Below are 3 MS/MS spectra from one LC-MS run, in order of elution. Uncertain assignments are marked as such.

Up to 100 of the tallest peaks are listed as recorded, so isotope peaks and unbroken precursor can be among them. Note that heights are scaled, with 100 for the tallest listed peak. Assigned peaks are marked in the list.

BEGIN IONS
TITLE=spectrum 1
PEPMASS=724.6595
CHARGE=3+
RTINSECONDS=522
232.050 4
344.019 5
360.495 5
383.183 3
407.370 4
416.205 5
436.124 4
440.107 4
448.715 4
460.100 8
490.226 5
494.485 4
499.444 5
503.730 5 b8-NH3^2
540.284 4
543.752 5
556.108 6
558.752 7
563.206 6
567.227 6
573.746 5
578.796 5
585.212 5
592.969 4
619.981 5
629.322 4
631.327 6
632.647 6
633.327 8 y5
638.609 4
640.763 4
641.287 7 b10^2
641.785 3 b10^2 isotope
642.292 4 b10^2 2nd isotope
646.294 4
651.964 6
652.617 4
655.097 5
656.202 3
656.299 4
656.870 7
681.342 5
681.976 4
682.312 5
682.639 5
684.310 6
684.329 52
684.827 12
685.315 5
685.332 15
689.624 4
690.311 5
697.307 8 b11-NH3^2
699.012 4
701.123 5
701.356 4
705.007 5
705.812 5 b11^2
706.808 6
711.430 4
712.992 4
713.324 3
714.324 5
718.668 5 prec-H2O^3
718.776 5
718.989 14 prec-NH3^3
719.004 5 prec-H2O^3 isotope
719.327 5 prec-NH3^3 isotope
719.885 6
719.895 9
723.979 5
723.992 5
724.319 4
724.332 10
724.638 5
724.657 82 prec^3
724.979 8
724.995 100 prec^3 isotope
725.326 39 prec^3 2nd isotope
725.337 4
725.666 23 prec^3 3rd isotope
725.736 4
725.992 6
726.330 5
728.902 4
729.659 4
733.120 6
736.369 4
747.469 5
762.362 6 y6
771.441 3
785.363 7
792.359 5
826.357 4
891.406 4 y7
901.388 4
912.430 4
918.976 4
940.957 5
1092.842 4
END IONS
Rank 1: ELEHKQEEEEEEEERLS
Estimated probability: 60%
Close rivals: another sequence or form 40%

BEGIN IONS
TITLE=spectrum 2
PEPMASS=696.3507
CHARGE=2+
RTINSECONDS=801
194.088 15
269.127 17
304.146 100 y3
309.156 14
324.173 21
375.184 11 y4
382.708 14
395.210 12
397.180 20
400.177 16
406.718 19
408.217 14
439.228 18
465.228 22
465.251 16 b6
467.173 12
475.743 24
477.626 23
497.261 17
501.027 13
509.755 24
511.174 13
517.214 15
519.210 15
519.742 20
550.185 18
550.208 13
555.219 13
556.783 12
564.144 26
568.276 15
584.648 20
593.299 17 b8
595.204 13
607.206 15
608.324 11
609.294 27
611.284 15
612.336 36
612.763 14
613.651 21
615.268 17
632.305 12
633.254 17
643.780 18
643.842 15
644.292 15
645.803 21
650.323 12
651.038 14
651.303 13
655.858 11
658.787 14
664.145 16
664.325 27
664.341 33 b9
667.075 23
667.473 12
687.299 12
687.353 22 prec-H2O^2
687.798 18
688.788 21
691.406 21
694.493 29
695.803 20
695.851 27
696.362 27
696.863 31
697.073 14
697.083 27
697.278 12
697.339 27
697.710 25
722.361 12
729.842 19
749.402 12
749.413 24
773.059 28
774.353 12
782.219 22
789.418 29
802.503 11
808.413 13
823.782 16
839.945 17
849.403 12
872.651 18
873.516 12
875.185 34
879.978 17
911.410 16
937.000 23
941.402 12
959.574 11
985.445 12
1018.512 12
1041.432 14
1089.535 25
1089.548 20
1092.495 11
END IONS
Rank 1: GPAPAAGAAPAGGAAPST
Estimated probability: 80%
Close rivals: another sequence or form 20%

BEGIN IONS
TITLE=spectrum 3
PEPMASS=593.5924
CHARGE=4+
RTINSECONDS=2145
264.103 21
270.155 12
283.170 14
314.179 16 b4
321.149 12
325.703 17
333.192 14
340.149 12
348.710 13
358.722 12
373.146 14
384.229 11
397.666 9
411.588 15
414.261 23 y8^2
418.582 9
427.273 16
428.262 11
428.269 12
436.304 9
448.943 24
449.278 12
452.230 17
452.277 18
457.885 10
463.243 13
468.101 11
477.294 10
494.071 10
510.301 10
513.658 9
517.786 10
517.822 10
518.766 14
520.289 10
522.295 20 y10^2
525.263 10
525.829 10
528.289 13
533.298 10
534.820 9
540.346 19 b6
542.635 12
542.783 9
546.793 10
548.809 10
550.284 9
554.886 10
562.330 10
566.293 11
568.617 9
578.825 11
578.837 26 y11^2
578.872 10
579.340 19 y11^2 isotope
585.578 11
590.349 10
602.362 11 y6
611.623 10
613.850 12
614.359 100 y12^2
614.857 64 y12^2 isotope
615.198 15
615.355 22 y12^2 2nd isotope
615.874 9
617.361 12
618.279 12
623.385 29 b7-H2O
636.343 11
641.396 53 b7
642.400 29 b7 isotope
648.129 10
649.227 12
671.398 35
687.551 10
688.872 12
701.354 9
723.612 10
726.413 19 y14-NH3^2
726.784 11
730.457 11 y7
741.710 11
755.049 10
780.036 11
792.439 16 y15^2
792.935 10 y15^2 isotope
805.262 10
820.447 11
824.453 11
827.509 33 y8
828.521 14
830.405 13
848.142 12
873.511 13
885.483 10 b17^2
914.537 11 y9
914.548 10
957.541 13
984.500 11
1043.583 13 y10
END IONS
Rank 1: AGGKILTFDQLALESPKGRGTVL
Estimated probability: 99%
Taxon: Mus musculus

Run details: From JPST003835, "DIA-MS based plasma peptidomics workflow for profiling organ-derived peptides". Biological source: Mus musculus. Sample details: material: pancreas; extract: endogenous peptide extract. No digest: the peptides were measured without adding a protease. The instrument used was timsTOF HT.